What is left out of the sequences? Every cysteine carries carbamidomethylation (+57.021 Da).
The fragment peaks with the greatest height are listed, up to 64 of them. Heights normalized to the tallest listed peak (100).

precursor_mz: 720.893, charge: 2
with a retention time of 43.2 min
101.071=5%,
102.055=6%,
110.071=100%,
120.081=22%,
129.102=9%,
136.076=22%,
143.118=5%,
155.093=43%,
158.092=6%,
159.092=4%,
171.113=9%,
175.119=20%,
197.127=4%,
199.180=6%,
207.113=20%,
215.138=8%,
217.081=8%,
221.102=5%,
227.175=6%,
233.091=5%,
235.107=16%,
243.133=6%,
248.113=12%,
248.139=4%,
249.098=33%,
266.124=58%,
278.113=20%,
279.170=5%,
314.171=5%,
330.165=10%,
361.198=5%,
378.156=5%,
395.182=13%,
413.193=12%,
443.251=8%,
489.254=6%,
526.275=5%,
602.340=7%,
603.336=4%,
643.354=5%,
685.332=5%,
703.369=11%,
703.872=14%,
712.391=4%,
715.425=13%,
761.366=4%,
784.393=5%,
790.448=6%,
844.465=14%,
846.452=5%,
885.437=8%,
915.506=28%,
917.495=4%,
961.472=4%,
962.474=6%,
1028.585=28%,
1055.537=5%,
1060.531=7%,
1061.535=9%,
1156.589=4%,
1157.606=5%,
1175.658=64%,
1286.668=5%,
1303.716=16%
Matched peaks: 175.119 (y1) | 361.198 (y2) | 489.254 (y3) | 602.340 (y4) | 715.425 (y5) | 844.465 (y6) | 915.506 (y7) | 1028.585 (y8) | 1175.658 (y9) | 1303.716 (y10) | 266.124 (b2) | 413.193 (b3) | 526.275 (b4) | 158.092 (y1-NH3) | 643.354 (y10-H2O(2+)) | 248.113 (b2-H2O) | 249.098 (b2-NH3) | 395.182 (b3-H2O) | 199.180 (internal-IL-CO) | 215.138 (internal-EI-CO) | 227.175 (internal-IL) | 243.133 (internal-EI) | 314.171 (internal-LAE) | 101.071 (immonium Q) | 102.055 (immonium E) | 110.071 (immonium H) | 120.081 (immonium F) | 159.092 (immonium W)
Candidate: HQFLAEILQWR (almost certain, 99%)
Mods: none
Calculated monoisotopic mass: 1439.7674 Da
Intensity explained: 62%
Cleavages seen: 10 of 10
Protein: Disco-interacting protein 2 homolog B (DIP2B, Q9P265)
Location: 988-998
Measured neutral mass: 1439.771 Da
Stretches of unproven order: none

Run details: The origin of the sample is Homo sapiens. The sample: run type: fraction series; strain: MHCC97H; material: cells; health: hepatocellular carcinoma; method: Q Exactive, data-dependent LC-MS/MS. Ion dissociation was performed by HCD.